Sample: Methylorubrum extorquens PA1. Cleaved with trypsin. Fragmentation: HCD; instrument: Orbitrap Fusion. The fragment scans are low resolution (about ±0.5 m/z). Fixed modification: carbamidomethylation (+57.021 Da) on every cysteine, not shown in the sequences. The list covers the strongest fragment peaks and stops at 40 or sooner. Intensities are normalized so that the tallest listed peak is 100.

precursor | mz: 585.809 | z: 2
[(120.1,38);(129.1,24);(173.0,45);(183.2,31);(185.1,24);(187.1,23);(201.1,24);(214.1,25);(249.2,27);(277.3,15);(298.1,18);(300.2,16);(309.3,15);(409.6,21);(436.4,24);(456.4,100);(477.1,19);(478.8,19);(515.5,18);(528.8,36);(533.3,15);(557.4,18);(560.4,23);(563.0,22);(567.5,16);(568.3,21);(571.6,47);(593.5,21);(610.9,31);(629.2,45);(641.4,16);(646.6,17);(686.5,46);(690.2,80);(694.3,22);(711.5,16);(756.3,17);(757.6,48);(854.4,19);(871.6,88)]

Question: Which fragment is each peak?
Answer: y4 at 456.4 | y5 at 571.6 | y6 at 686.5 | y7 at 757.6 | y8 at 871.6 | y8²⁺ at 436.4 | b2 at 201.1 | b3 at 300.2 | b2-H2O at 183.2

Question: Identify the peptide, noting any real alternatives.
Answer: VTVNADDPALR
Estimated confidence: 99%

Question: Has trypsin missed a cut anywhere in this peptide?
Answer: No missed cleavages.

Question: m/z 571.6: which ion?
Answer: m/z 571.6 is assigned as y5, that is, the last 5 residues (DPALR), charge 1+.

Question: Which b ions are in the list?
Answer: b2 and b3.